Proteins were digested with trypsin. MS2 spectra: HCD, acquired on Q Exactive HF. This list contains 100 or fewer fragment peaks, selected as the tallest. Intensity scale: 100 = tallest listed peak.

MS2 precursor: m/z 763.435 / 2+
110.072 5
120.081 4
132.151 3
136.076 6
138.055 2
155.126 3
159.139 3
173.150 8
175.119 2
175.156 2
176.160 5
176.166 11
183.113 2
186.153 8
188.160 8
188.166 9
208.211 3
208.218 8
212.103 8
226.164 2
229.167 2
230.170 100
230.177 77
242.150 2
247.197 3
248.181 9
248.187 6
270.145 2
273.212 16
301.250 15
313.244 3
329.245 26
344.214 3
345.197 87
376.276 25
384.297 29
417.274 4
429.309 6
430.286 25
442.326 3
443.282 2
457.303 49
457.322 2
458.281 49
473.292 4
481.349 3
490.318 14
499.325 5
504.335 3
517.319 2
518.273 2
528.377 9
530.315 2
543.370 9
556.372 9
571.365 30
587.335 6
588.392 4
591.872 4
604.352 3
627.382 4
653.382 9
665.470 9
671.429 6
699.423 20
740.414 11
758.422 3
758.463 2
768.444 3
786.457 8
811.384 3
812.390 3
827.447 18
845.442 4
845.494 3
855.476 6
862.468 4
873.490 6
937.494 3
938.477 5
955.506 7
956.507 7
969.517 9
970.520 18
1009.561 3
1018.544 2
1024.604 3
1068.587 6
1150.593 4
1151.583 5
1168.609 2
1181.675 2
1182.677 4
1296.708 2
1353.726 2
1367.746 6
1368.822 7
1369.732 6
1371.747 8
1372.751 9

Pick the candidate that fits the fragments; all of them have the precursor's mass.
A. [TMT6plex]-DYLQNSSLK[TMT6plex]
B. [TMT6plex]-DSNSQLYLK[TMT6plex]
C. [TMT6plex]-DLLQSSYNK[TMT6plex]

[TMT6plex]-DLLQSSYNK[TMT6plex], candidate C. Count of matched b and y ions: 4 for A, 4 for B and 15 for C.

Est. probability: 0.99
Assignments:
* 136.076 = imm(Y)
* 230.170 = cleaved tag
* 345.197 = b(1)
* 376.276 = y(1)
* 430.286 = a(2)
* 458.281 = b(2)
* 473.292 = y(2)-NH3
* 490.318 = y(2)
* 543.370 = a(3)
* 571.365 = b(3)
* 653.382 = y(3)
* 671.429 = a(4)
* 699.423 = b(4)
* 740.414 = y(4)
* 758.463 = a(5)
* 768.444 = b(5)-H2O
* 786.457 = b(5)
* 827.447 = y(5)
* 845.494 = a(6)
* 855.476 = b(6)-H2O
* 873.490 = b(6)
* 937.494 = y(6)-H2O
* 938.477 = y(6)-NH3
* 955.506 = y(6)
* 956.507 = y(6) 13C
* 1018.544 = b(7)-H2O
* 1068.587 = y(7)
* 1150.593 = b(8)
* 1181.675 = y(8)